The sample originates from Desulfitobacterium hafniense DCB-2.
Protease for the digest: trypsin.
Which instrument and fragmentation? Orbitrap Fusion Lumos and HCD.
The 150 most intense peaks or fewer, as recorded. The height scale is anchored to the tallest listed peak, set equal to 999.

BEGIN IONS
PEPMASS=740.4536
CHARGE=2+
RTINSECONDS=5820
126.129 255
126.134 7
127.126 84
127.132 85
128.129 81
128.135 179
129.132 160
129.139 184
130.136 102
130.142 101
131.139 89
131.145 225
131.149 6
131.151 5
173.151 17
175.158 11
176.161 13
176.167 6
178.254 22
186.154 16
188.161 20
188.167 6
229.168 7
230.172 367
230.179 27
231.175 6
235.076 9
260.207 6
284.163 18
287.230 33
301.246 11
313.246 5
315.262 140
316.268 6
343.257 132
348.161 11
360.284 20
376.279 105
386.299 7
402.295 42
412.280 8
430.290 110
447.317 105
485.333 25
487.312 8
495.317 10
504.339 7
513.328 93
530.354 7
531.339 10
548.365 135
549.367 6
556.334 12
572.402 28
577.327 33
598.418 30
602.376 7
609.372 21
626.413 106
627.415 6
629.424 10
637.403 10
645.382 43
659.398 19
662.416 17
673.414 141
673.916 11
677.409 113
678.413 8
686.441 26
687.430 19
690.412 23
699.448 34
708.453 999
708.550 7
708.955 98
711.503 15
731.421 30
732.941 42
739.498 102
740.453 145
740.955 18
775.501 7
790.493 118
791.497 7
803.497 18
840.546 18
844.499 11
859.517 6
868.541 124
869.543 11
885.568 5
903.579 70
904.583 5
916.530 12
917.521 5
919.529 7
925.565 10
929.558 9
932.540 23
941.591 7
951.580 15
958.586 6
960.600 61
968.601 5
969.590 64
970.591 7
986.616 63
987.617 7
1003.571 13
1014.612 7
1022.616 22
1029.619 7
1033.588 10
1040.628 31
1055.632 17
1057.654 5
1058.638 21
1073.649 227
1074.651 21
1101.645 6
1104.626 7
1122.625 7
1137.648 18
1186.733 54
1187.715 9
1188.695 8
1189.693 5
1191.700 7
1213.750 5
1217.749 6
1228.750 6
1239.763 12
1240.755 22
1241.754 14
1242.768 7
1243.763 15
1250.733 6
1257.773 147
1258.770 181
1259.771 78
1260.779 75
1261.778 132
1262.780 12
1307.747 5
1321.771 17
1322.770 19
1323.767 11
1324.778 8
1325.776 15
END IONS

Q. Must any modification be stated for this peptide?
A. Yes. To be listed: a TMT 6/10/11-plex tag on the N-terminus, oxidation on M3 and a TMT 6/10/11-plex tag on K9.

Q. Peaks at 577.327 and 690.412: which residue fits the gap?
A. Taking the difference yields 113.085, in agreement with leucine or isoleucine (L/I), residue mass 113.084.

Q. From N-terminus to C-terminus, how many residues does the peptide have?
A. 9 residues in total.

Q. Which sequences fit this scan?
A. (tmt)-ISM(ox)LLETAK(tmt)
Match probability: 99%
Other candidates: -

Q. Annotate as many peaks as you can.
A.
ion	m/z
prec-CH4SO^2+	708.45
cleaved tag	230.17
tag reporter	126.13
y8-CH4SO	1073.65
tag reporter	131.15
tag reporter	129.14
tag reporter	128.14
tag reporter	129.13
prec^2+	740.45
a1	315.26
y3	548.37
b1	343.26
b6-CH4SO	868.54
y5	790.49
y4	677.41
b2	430.29
b4-CH4SO	626.41
y1	376.28
y2	447.32
tag reporter	130.14
b5-CH4SO	739.50
tag reporter	130.14
prec-CH4SO^2+ isotope	708.96
b3-CH4SO	513.33
tag reporter	131.14
tag reporter	127.13
tag reporter	127.13
tag reporter	128.13
y6	903.58
b7-CH4SO	969.59
y7-CH4SO	986.62
a2	402.30
b3	577.33
b8-CH4SO	1040.63
b6	932.54
b4	690.41
y8-CH4SO isotope	1074.65
y4-H2O	659.40
prec^2+ isotope	740.96
y8	1137.65
b5	803.50
a4	662.42
b6-CH4SO isotope	869.54
int(SM(ox)L)	348.16
y3-NH3	531.34
b7	1033.59
b2-H2O	412.28
y4 isotope	678.41
y7-CH4SO isotope	987.62
y5 isotope	791.50
b8	1104.63
y3-H2O	530.35
b7-CH4SO isotope	970.59
a5	775.50
tag reporter	126.13
y3 isotope	549.37
cleaved tag isotope	231.18
tag reporter	131.15
b4-CH4SO isotope	627.42
a1 isotope	316.27
y6-H2O	885.57
y6 isotope	904.58
tag reporter	131.15

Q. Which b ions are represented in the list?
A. b1, b2, b3, b4, b5, b6, b7 and b8.

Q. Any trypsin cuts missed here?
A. No missed sites.

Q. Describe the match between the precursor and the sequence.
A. The error is +9.6 ppm, given a calculated m/z of 740.4465.